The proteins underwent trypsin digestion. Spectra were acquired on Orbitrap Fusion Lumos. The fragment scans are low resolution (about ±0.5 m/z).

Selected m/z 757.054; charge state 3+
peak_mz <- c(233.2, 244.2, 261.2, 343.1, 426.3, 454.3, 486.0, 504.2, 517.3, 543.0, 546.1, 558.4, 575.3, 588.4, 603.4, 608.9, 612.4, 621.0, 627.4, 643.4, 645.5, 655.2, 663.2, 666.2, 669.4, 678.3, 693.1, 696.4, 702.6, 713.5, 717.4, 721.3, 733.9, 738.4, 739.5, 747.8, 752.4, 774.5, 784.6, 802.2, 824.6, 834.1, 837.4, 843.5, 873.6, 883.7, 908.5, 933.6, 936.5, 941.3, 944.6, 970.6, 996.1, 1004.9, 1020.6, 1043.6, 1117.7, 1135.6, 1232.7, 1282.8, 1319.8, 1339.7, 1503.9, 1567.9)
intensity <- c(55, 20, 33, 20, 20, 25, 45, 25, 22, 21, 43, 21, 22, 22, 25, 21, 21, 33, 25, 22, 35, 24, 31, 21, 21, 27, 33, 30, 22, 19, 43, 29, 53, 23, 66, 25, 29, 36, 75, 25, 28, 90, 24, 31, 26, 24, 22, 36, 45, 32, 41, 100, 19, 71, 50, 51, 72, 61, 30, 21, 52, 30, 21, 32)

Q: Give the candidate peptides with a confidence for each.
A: FLENVVTM(ox)SDFPVEKIEQK
P(correct): 99%

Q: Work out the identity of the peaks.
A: y4 517.3 | y5 645.5 | y6 774.5 | y7 873.6 | y8 970.6 | y8^2+ 486.0 | y9 1117.7 | y10 1232.7 | y11 1319.8 | y12^2+ 733.9 | y13 1567.9 | y13^2+ 784.6 | y14^2+ 834.1 | y15^2+ 883.7 | y17^2+ 1004.9 | b2 261.2 | b4 504.2 | b5 603.4 | b16^2+ 933.6 | y17-H2O^2+ 996.1 | b13-H2O^2+ 739.5 | a2 233.2 | y5-H2O or y16^3+ 627.4

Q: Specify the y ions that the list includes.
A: y4, y5, y6, y7, y8, y9, y10, y11, y12, y13, y14, y15 and y17.

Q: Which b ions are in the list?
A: b2, b4, b5 and b16.

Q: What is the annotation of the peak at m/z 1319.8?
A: The identity of the m/z 1319.8 peak is y11: the last 11 residues (SDFPVEKIEQK), charge 1+.

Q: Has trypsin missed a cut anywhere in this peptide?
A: Cleavage did not occur after K15; the total is 1.